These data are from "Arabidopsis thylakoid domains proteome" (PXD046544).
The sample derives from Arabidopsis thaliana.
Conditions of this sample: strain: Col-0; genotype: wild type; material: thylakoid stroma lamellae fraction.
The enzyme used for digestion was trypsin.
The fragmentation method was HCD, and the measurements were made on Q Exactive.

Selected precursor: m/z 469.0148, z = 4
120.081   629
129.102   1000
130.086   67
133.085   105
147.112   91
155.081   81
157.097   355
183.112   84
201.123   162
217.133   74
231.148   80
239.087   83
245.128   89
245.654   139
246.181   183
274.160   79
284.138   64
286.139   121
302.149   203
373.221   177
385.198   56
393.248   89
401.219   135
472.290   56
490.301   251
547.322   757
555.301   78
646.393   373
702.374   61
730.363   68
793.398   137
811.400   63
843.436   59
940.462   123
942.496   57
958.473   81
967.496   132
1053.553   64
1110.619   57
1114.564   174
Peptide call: GVEVGLAHGFFLVGPFVK (almost certain)
Bond coverage: 10 of 17; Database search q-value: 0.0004; Observed mass: 1872.030 Da; Order not fixed by the main ion series: G1-V2, V4-F10
Ion assignments:
147.11: y1
246.18: y2
393.25: y3
490.30: y4
245.65: y4²⁺
547.32: y5
646.39: y6
157.10: b2
286.14: b3
967.50: b10
1114.56: b11
130.09: y1-NH3
472.29: y4-H2O
129.10: a2
155.08: int GP
217.13: int PF-CO
245.13: int PF
302.15: int GPF
401.22: int VGPF
120.08: F immonium